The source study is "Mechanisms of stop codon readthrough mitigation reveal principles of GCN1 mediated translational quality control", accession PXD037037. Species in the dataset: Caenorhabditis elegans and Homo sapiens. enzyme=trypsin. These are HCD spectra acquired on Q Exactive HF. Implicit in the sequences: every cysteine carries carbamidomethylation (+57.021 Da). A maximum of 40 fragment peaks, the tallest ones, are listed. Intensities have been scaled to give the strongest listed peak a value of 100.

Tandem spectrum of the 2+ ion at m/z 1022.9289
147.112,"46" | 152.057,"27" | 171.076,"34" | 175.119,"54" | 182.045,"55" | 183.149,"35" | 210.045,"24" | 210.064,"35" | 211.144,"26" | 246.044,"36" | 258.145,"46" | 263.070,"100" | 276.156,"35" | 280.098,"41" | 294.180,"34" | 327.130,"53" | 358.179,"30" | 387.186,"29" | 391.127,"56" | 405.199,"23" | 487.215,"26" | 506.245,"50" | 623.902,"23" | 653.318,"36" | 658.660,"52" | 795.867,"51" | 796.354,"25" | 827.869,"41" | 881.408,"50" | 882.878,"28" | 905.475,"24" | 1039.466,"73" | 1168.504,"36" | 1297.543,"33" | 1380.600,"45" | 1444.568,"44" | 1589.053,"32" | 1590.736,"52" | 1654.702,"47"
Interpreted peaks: 147.112 y1; 183.149 int PL-CO; 211.144 int PL; 258.145 y2-H2O; 263.070 b2; 276.156 y2; 327.130 b3-CH4SO; 358.179 int PLM(ox); 387.186 y3-H2O; 391.127 b3; 405.199 y3; 506.245 y4; 653.318 y5; 795.867 y14-CH4SO++; 827.869 y14++; 881.408 y7; 882.878 y15-H2O++; 1039.466 y9; 1168.504 y10; 1297.543 y11; 1444.568 y12; 1654.702 y14
First choice: DM(ox)QPLM(ox)EESANNFTEEK
Reliability: 0.99
Modified residues: oxidation on M2 and oxidation on M6
Elemental formula: C83H129N21O35S2
Calculated monoisotopic mass: 2043.8401 Da
Error: +1.5 ppm
Matched intensity: 61%
Bonds covered: 12 of 16
From protein: Protein NDRG3 (ndrr-1, Q9U283)
Species: Caenorhabditis elegans
Observed mass: 2043.843 Da
Order not fixed by the main ion series: D1-M2, P4-L5, S9-A10